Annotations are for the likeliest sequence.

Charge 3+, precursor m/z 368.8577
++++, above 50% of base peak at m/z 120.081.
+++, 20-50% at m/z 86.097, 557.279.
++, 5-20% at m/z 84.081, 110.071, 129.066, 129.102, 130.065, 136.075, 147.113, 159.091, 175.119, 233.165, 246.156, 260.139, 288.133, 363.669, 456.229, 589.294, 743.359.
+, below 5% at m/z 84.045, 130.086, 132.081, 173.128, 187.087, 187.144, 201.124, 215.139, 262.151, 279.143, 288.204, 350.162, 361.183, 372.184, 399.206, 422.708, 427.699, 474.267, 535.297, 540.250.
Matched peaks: imm. L/I 86.097, imm. H 110.071, imm. F 120.081, imm. W 159.091, y1+ 175.119, LT-CO internal 187.144, LT internal 215.139, a2+ 233.165, TW-CO internal 260.139, y2+ 262.151, y5++ 279.143, TW internal 288.133, y6-NH3++ 363.669, y6++ 372.184, y3+ 399.206, y7++ 422.708, y4+ 456.229, y5-NH3+ 540.250, y5+ 557.279, y6+ 743.359
Sequences that fit:
1) FLTWTGHSR [70%]
2) FITWTGHSR [25%]
Precursor neutral mass: 1103.551 Da

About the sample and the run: The sample under study is from Maribacter sp. MAR_2009_72. Experimental condition: strain: MAR_2009_72 (DSM 29384); material: cells; medium: HaHa_100V with 0.3 g/L casamino acids; treatment: galactose; dose: 2 g/L; time: harvest at OD600 0.25. Peptides were generated by digestion with trypsin. The fragmentation method was HCD, and the measurements were made on Q Exactive HF.